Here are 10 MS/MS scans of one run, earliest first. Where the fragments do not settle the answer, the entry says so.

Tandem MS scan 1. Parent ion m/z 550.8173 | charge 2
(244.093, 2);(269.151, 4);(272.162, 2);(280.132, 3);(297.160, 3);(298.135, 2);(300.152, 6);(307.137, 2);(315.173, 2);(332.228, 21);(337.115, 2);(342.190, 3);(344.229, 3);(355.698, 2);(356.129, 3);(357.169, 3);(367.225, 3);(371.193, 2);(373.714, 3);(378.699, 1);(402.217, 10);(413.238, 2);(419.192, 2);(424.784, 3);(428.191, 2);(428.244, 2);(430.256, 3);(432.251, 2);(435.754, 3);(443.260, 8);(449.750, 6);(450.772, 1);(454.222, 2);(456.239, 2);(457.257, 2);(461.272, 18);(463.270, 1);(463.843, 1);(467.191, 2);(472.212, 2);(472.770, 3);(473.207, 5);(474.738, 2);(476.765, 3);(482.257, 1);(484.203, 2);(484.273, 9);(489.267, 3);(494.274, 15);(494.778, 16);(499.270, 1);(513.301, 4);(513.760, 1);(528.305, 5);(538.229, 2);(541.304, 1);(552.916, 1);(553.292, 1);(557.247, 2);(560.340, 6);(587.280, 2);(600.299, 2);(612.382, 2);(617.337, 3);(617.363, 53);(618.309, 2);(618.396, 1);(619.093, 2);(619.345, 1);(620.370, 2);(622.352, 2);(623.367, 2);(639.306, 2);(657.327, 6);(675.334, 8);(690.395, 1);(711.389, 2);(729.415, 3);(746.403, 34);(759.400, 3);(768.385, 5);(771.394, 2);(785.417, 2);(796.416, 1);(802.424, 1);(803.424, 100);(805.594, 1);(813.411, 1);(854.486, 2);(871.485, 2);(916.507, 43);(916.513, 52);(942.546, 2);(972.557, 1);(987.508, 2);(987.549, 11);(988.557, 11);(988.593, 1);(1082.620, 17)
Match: LALGEGVEK(cam)K (0.70); alternatively LALGEGVEKK(cam) (0.05)
The site of the modification is ambiguous.
Assigned peaks (first sequence): 244.093 internal GEG, 300.152 internal LGE, 332.228 y2, 371.193 internal ALGE, 402.217 y7^2, 443.260 y3-H2O, 449.750 y8-H2O^2, 461.272 y3, 484.273 b5, 494.274 y9^2, 494.778 y9^2 isotope, 513.301 a6, 541.304 b6, 560.340 y4, 617.363 y5, 622.352 b7-H2O, 746.403 y6, 785.417 y7-H2O, 803.424 y7, 916.507 y8, 987.549 y9, 988.557 y9 isotope

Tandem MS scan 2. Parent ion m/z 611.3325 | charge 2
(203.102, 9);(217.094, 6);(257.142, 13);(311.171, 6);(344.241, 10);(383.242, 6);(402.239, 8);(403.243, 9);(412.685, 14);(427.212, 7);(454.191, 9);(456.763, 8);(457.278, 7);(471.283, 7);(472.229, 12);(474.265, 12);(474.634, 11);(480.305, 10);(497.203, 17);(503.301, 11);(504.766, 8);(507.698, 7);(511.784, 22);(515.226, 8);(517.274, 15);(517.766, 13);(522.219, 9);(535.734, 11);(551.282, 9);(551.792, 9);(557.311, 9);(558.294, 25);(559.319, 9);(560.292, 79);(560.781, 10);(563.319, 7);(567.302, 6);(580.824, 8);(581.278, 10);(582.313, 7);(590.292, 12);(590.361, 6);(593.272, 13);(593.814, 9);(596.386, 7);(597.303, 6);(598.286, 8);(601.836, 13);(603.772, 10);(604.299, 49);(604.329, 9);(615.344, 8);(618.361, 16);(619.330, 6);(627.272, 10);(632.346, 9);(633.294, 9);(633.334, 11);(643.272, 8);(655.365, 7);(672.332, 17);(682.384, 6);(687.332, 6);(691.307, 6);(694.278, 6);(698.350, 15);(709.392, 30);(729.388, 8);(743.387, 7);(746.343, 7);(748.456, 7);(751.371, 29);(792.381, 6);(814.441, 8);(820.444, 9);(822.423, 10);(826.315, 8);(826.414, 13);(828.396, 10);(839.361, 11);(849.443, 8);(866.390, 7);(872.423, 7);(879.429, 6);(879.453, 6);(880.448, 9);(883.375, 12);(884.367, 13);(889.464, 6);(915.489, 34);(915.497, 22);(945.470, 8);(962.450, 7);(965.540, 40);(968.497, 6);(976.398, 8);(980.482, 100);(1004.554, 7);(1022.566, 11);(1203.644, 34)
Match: LKTQFSN(deam)NIR (0.90); alternatively LKTQFSNN(deam)IR (0.05)
The site of the modification is ambiguous.
Chemical formula: C53H88N16O17; Precursor error: -0.7 ppm
Assigned peaks (first sequence): 402.239 y3, 471.283 b4, 517.274 y4, 590.361 a5, 604.299 y5, 618.361 b5, 751.371 y6, 879.429 y7, 962.450 y8-H2O, 980.482 y8

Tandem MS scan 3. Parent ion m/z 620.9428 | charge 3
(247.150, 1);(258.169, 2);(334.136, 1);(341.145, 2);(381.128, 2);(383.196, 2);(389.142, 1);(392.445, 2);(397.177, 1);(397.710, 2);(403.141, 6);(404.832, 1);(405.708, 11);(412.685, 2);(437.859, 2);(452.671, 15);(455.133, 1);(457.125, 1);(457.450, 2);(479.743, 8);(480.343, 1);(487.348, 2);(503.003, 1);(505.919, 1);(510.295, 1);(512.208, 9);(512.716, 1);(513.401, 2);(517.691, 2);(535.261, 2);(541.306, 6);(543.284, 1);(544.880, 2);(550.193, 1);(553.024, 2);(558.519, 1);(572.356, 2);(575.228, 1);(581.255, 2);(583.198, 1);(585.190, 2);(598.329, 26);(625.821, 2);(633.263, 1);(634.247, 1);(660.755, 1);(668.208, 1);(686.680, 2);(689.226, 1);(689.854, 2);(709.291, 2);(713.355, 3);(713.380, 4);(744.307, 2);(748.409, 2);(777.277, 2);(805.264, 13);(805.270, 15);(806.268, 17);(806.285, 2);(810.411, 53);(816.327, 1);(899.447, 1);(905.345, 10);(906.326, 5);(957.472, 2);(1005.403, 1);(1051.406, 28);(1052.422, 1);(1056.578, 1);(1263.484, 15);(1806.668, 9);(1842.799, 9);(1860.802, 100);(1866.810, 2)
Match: C(pyrocam)DSHQGHVFPDGPAPTR (0.70)
Assigned peaks: 341.145 internal DGPA, 403.141 b7^2, 405.708 y8^2, 452.671 b8^2, 505.919 y14^3, 517.691 b9-NH3^2, 541.306 y5, 598.329 y6, 625.821 y12^2, 660.755 b12^2, 668.208 b6, 689.854 y13^2, 709.291 b13^2, 713.355 y7, 777.277 a7, 805.270 b7, 810.411 y8, 957.472 y9, 1051.406 b9, 1263.484 b11, 1860.802 p

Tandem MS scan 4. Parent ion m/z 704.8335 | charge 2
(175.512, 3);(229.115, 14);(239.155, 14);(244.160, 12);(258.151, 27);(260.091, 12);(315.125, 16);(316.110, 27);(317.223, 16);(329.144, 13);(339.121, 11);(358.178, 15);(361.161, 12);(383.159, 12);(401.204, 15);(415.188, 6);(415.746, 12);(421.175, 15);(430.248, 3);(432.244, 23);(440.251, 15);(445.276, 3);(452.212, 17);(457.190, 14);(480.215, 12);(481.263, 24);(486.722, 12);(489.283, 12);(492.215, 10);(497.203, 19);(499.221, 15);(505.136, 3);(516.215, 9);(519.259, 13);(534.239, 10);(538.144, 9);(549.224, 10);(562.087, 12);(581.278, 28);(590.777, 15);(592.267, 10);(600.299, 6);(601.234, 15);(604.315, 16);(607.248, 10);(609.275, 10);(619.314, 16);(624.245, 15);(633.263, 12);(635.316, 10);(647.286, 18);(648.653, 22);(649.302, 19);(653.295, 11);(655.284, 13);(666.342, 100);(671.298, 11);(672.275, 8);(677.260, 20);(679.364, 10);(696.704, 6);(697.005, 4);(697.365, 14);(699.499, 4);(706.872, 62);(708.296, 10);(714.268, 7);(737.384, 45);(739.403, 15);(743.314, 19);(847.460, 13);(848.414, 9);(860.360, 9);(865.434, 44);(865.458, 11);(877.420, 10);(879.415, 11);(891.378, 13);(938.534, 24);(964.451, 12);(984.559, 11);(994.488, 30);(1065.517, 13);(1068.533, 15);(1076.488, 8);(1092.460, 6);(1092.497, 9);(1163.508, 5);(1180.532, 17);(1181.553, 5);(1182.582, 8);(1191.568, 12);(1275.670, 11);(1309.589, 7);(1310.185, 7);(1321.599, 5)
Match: VEN(deam)AEQAYADAVK (0.99)
Chemical formula: C60H93N15O24; Precursor error: +0.5 ppm
Assigned peaks: 229.115 b2, 317.223 y3, 329.144 internal AEQ, 415.188 b4, 432.244 y4, 590.777 y11^2, 666.342 y6, 672.275 b6, 737.384 y7, 743.314 b7, 848.414 y8-NH3, 865.434 y8, 994.488 y9, 1065.517 y10, 1092.460 b10, 1163.508 b11, 1180.532 y11, 1309.589 y12

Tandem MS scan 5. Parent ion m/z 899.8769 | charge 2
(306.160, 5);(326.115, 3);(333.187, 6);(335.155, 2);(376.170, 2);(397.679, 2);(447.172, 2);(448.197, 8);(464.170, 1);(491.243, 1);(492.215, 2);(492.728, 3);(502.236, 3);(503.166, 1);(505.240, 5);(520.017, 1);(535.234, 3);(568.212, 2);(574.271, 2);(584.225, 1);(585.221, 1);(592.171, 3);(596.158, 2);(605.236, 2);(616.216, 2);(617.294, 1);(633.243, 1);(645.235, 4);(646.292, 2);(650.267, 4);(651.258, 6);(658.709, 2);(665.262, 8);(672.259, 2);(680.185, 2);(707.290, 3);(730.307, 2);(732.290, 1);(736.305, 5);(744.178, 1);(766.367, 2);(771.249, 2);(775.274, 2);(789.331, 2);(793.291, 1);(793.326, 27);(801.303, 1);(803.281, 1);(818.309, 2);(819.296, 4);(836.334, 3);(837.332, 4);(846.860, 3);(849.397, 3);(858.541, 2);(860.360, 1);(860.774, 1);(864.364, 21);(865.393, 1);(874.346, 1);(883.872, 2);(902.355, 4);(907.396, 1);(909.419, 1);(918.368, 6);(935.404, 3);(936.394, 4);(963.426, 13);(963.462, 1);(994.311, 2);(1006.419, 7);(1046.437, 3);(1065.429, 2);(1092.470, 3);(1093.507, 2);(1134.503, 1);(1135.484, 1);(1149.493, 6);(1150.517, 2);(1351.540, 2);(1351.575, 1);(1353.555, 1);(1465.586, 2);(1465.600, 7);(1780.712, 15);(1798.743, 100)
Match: FWNSDGEVAGAC(cam)GN(deam)GTR (0.90)
Chemical formula: C74H107N23O28S; Precursor error: +0.9 ppm
Assigned peaks: 306.160 a2, 333.187 y3, 448.197 b3, 505.240 y5, 535.234 b4, 633.243 b5-NH3, 650.267 b5, 665.262 y6, 707.290 b6, 736.305 y7, 793.326 y8, 818.309 b7-H2O, 819.296 b7-NH3, 836.334 b7, 864.364 y9, 907.396 a8, 918.368 b8-NH3, 935.404 b8, 963.426 y10, 1006.419 b9, 1046.437 b10-NH3, 1092.470 y11, 1134.503 b11, 1149.493 y12, 1351.540 b13, 1465.600 y15, 1798.743 p

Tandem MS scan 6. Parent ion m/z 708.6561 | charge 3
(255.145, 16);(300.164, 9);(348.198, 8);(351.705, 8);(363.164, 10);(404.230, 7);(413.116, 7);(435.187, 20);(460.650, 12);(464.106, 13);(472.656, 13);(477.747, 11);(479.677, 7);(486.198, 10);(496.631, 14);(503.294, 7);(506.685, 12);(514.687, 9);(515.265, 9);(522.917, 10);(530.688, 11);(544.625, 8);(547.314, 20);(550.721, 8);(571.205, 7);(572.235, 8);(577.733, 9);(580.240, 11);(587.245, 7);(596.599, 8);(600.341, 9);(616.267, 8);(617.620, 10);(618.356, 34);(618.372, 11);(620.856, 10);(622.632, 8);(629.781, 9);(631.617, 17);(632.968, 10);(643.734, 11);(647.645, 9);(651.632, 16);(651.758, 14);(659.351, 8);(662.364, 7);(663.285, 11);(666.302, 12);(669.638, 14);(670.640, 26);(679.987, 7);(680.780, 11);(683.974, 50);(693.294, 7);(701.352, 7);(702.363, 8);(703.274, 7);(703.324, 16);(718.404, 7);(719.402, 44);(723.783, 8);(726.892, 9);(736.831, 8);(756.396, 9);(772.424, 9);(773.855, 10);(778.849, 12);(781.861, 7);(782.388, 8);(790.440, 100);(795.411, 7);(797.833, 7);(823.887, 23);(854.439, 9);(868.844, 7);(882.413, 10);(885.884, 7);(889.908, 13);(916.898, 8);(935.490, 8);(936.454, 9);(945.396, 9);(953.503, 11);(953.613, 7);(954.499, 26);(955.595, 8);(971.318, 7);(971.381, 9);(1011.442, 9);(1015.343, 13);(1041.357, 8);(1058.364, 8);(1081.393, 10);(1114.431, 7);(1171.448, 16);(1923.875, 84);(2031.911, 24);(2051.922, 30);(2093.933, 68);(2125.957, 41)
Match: AEYAVSPDTAIYATATGNKK plus an iron(III) ion in place of three protons (+52.911 Da), site not determined (0.40)
Assigned peaks: 300.164 internal GNK, 435.187 b4, 547.314 y5, 600.341 y6-H2O, 618.356 y6, 719.402 y7, 772.424 y8-H2O, 790.440 y8, 935.490 y9-H2O, 953.503 y9, 1058.364 b10, 1171.448 b11, 1923.875 y18

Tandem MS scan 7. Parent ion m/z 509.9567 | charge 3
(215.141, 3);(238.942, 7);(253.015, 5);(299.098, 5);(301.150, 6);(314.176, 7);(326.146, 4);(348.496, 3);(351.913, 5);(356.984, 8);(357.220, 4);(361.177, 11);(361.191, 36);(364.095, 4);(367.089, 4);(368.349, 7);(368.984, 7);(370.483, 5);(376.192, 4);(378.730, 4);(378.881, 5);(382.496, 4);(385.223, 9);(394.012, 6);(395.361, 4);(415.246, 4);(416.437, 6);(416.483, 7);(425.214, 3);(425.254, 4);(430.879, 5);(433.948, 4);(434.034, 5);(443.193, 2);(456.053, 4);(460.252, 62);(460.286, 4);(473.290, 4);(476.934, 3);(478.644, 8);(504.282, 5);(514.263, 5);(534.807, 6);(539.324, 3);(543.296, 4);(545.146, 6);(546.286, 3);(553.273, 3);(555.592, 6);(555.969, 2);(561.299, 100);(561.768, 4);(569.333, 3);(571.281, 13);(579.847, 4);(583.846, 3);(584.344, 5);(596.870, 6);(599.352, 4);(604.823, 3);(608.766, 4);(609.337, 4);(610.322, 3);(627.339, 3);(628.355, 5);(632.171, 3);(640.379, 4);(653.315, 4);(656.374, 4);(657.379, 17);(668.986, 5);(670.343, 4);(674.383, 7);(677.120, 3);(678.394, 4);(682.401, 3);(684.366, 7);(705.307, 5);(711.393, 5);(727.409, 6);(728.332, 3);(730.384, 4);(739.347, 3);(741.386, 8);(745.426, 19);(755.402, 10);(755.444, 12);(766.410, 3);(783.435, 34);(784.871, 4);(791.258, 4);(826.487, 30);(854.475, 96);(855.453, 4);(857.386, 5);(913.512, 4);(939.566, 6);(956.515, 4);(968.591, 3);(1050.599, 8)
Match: LDRIEGVALTVEGR (0.99)
Chemical formula: C65H114N20O22; Precursor error: +4.3 ppm
Assigned peaks: 215.141 internal LT, 314.176 b5^2, 357.220 a3, 361.177 y3, 385.223 b3, 460.252 y4, 504.282 p-NH3^3, 514.263 internal DRIE, 534.807 b10^2, 543.296 y5-H2O, 561.299 y5, 584.344 b11^2, 599.352 a5, 609.337 b5-H2O, 610.322 b5-NH3, 627.339 b5, 656.374 y6-H2O, 674.383 y6, 684.366 b6, 727.409 y7-H2O, 745.426 y7, 755.444 a7, 766.410 b7-NH3, 783.435 b7, 826.487 y8-H2O, 854.475 b8, 1050.599 b10-H2O

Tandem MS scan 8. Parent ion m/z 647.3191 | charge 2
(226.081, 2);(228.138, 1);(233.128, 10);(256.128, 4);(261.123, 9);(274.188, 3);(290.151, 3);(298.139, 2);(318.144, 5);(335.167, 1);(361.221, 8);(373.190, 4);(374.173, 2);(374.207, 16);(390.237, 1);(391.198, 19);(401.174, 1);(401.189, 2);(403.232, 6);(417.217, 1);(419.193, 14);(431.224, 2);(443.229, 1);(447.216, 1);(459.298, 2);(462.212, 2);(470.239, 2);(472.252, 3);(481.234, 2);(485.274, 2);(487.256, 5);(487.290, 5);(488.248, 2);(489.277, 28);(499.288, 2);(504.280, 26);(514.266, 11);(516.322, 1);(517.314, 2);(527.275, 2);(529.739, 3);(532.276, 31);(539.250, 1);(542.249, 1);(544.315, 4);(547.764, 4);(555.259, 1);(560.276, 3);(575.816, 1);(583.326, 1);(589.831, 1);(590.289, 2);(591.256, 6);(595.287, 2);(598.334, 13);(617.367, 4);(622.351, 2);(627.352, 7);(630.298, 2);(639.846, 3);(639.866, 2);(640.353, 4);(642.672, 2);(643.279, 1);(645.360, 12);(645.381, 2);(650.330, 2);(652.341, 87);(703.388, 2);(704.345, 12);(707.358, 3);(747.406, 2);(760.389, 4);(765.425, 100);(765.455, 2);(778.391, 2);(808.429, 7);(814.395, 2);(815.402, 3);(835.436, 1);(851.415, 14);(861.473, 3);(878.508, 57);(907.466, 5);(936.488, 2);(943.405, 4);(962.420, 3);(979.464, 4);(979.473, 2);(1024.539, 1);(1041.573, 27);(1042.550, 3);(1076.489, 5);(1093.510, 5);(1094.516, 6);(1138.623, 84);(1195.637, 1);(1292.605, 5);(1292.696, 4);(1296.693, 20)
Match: SINQFLEDAEK (0.85)
Chemical formula: C56H88N14O21; Precursor error: -0.9 ppm
Assigned peaks: 298.139 b3-NH3, 443.229 b4, 462.212 y4, 481.234 y8-H2O^2, 590.289 b5, 591.256 y5, 595.287 y10-NH3^2, 703.388 b6, 704.345 y6, 814.395 b7-H2O, 815.402 b7-NH3, 851.415 y7, 979.473 y8, 1076.489 y9-NH3, 1093.510 y9, 1094.516 y9 isotope

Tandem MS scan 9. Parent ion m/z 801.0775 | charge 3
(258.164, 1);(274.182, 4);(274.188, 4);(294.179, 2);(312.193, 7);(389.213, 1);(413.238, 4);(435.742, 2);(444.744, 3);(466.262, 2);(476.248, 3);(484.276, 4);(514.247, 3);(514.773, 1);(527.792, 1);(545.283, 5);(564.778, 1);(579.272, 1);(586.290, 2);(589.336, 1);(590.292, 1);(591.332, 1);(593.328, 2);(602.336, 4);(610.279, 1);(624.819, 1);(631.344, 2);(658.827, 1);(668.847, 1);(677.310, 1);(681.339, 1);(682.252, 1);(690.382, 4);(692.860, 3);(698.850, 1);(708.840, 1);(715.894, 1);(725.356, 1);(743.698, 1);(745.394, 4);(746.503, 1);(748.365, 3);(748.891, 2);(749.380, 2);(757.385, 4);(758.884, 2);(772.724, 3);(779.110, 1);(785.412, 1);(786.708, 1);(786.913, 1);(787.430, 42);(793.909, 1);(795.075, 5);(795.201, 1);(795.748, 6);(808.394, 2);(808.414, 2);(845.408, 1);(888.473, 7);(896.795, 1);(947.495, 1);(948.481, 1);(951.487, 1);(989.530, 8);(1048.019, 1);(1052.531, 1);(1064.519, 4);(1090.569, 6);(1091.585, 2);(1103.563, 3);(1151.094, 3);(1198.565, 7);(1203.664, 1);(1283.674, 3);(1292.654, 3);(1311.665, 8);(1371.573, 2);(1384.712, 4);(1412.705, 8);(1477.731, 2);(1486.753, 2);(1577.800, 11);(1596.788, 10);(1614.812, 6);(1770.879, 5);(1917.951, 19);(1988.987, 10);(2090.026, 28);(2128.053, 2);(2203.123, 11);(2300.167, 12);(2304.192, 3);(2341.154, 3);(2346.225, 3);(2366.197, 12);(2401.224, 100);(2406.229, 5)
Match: no confident match

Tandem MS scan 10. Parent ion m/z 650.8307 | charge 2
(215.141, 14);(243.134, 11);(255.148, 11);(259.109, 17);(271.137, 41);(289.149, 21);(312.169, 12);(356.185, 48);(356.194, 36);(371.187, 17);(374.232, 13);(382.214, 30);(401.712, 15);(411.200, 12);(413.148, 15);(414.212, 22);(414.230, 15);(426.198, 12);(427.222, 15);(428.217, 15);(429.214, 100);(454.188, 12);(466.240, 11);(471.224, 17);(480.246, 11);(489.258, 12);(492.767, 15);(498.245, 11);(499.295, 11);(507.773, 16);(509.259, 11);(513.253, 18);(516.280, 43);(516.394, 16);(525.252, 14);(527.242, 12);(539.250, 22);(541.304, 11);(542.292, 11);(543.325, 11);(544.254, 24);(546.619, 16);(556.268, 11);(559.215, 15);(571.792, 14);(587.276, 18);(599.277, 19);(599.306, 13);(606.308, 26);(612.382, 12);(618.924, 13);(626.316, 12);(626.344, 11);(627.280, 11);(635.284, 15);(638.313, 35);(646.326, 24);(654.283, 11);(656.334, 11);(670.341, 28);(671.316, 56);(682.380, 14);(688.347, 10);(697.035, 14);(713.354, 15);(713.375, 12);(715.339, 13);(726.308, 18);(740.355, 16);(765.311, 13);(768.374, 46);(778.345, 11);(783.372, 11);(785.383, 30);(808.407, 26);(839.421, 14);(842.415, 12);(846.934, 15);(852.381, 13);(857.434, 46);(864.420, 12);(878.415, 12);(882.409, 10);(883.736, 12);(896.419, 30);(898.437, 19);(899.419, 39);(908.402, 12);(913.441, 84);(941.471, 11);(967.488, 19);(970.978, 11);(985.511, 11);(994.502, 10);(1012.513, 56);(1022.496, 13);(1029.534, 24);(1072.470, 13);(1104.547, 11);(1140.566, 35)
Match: LEWLNEAGVQAA (0.99)
Chemical formula: C58H89N15O19; Precursor error: +0.7 ppm
Assigned peaks: 215.141 a2, 243.134 b2, 289.149 y3, 356.194 internal AGVQ, 371.187 y4-NH3, 411.200 b3-H2O, 414.212 internal WLN, 428.217 y5-NH3, 429.214 b3, 516.280 y6, 542.292 b4, 656.334 b5, 785.383 b6, 896.419 b8-NH3, 913.441 b8, 994.502 b9-H2O, 1012.513 b9, 1140.566 b10

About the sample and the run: Sampled organism(s): Caulobacter vibrioides NA1000. Recorded for this sample: strain: NA1000; medium: PYE. Protein cleavage by trypsin. Acquired on timsTOF Pro.